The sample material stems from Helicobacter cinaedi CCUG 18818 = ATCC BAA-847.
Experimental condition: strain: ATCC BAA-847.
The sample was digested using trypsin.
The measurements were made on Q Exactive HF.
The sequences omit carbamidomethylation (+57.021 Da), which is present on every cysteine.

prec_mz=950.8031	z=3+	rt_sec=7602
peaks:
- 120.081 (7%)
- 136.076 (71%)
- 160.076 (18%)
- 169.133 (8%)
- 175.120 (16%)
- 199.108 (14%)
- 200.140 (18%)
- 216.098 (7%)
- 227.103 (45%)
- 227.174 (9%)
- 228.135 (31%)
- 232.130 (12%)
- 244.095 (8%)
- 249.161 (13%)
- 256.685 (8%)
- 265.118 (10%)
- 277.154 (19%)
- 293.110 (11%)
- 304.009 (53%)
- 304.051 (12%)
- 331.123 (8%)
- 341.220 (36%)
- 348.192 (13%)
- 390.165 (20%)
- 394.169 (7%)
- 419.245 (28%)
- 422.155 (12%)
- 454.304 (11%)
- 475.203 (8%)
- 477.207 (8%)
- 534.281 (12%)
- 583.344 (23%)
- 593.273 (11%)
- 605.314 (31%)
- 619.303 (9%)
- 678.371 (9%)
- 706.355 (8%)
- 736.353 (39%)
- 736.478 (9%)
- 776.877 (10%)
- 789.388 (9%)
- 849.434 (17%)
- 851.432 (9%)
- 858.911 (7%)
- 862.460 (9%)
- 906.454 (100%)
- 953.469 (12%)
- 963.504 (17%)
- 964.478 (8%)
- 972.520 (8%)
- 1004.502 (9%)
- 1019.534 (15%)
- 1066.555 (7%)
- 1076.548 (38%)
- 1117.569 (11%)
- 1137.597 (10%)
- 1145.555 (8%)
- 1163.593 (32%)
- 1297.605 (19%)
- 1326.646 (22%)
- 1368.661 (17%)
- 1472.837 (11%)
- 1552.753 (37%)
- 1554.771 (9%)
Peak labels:
y1 +R	175.120
y3 +LM	419.245
y4 +D	534.281
y5 +A	605.314
y6 +M	736.353
y7 +L	849.434
y8 +G	906.454
y9 +I	1019.534
y10 +G	1076.548
y11 +S	1163.593
y12 +Y	1326.646
y14 +PE	1552.753
y14^2+	776.877
b2 +IY	277.154
b3 +A	348.192
b6 +MGG	593.273
b7 +I	706.355
b10 +TGV	963.504
b8-H2O	789.388
b12-H2O	1117.569
a2	249.161
PE-CO internal	199.108
PE internal	227.103
GGI internal	228.135
TY internal	265.118
GIGL internal	341.220
YPE internal	390.165
imm. Y	136.076
Peptide: IYAMGGITGVATYPEYSGIGLMADLMR
Confidence: 0.99
Chemical formula: C127H200N30O38S3 | Theoretical neutral mass: 2849.3802 Da | Mass error: +2.6 ppm | Backbone bonds with an ion: 17 of 26 | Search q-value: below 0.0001 | Source protein: Acetyltransferase, GNAT family (HCBAA847_1346, A0AAI8QGE6) | Precursor neutral mass: 2849.387 Da | Residues whose order the peaks leave open: I1-Y2, M4-G6, T8-V10, A11-Y13, P14-E15, L25-M26